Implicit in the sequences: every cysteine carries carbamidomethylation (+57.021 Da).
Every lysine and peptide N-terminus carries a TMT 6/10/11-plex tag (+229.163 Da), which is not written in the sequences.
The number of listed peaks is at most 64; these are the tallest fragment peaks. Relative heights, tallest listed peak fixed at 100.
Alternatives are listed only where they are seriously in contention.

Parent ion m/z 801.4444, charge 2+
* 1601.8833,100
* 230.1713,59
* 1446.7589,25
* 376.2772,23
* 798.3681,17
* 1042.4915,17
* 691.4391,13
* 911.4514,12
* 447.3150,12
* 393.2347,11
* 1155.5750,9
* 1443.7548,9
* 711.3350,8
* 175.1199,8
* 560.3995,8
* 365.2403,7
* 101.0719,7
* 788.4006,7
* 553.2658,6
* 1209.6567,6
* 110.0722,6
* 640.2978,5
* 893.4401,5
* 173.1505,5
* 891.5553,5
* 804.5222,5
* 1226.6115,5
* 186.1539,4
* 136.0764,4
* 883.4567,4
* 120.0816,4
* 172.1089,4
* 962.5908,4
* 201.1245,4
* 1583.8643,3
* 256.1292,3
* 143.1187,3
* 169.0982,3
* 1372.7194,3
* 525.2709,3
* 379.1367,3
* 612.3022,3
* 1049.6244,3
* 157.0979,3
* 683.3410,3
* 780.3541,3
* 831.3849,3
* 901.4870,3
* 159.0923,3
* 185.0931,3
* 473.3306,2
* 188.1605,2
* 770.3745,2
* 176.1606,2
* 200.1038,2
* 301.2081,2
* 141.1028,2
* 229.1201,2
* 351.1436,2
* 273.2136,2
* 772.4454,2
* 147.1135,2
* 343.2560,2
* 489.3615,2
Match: YCSASIMLAK
Est. probability: 0.99
Elemental formula: C65[13C]8H122N14[15N]2O19S2
Monoisotopic mass: 1600.8723 Da
Share of listed intensity explained: 72%
Protein: OsmC family protein (H16_A0481, Q0KEE0)
Location: 118-127
Taxon: Cupriavidus necator
Stretches of unproven order: none
Annotation:
imm(Y) 136.0764
cleaved tag 230.1713
a1 365.2403
y1 376.2772
b1 393.2347
y2 447.3150
a2 525.2709
b2 553.2658
y3 560.3995
a3 612.3022
b3 640.2978
a4 683.3410
y4 691.4391
b4 711.3350
a5 770.3745
b5-H2O 780.3541
b5 798.3681
y5 804.5222
a6 883.4567
y6 891.5553
b6-H2O 893.4401
b6 911.4514
y7 962.5908
b7 1042.4915
y8 1049.6244
b8 1155.5750
y9 1209.6567
b9 1226.6115
prec 1601.8833

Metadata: Source species: Cupriavidus necator H16. Recorded for this sample: strain: H16; material: cells. Digested with trypsin. Instrument for these spectra: Q Exactive. These are deconvoluted peaks, so an ion of higher charge, the precursor included, can appear at its 1+ m/z.